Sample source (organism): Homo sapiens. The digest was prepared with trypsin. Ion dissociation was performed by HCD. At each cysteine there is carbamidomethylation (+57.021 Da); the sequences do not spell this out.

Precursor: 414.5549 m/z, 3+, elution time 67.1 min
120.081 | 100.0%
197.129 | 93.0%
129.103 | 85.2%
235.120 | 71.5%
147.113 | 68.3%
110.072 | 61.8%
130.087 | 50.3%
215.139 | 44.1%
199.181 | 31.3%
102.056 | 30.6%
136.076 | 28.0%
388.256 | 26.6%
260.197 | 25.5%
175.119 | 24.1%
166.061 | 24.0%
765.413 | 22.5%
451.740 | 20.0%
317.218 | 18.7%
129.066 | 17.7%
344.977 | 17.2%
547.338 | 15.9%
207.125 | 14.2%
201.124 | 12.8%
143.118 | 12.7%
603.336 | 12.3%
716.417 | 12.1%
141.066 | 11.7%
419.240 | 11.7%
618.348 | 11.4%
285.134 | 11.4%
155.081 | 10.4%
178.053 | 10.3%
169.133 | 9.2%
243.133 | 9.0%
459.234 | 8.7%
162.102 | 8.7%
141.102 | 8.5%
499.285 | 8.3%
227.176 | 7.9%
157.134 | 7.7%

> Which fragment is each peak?
147.113 [y1]; 260.197 [y2]; 317.218 [y3]; 388.256 [y4]; 618.348 [y6]; 765.413 [y7]; 451.740 [y8 2+]; 243.133 [b2]; 129.103 [y1-H2O]; 130.087 [y1-NH3]; 499.285 [y5-H2O]; 459.234 [b4-H2O]; 102.056 [a1]; 215.139 [a2]; 129.066 [internal AG]; 207.125 [internal PH-CO]; 235.120 [internal PH]; 285.134 [internal HF]; 110.072 [H immonium]; 120.081 [F immonium]

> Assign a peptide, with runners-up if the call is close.
  ELPHFTEAGLK, 99%

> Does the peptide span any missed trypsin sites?
No site was missed.

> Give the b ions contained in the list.
b2.